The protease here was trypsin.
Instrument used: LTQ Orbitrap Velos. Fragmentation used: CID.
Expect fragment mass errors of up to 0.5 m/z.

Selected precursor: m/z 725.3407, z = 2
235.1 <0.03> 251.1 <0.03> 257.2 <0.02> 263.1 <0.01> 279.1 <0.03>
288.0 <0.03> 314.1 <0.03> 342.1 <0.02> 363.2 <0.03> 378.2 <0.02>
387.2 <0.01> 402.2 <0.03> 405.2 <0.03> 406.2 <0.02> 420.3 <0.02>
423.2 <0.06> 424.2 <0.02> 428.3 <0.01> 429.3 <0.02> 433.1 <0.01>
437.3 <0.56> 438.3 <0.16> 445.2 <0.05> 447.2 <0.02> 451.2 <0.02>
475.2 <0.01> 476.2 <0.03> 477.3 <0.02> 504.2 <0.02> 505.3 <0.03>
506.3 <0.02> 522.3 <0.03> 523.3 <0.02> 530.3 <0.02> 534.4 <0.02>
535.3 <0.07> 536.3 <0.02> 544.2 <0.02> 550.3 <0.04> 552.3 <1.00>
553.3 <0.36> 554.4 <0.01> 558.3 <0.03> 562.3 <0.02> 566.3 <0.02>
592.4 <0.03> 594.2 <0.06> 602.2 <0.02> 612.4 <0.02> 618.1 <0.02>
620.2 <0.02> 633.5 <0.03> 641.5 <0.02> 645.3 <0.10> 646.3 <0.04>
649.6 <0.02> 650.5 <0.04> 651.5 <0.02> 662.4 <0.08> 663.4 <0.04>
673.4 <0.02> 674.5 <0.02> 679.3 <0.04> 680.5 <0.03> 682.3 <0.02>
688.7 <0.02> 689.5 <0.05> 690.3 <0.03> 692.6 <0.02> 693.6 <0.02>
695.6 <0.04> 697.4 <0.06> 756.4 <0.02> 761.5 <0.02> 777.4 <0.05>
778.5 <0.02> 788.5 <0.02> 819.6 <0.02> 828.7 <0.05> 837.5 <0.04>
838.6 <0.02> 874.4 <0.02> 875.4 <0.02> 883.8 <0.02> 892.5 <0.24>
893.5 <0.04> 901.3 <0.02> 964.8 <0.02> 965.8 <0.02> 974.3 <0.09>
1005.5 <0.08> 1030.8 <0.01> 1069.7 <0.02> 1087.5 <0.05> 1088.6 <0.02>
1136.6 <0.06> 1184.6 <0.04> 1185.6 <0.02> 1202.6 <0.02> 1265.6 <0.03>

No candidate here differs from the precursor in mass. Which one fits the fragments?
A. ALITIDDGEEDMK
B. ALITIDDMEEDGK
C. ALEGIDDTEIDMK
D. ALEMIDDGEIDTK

Chosen: D (ALEMIDDGEIDTK). Matched b and y ion counts: 5 for A, 3 for B, 6 for C and 18 for D.

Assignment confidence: confident
Explained peaks:
314.1 → b_3+
363.2 → y_3+
445.2 → b_4+
476.2 → y_4+
530.3 → a_5+
558.3 → b_5+
645.3 → y_6-NH3+ or a_6+
662.4 → y_6+
663.4 → y_6+ iso1
777.4 → y_7+
778.5 → y_7+ iso1
874.4 → y_8-H2O+
892.5 → y_8+
893.5 → y_8+ iso1
974.3 → b_9+
1005.5 → y_9+
1087.5 → b_10+
1088.6 → b_10+ iso1
1136.6 → y_10+
1184.6 → b_11-H2O+
1185.6 → b_11-H2O+ iso1
1265.6 → y_11+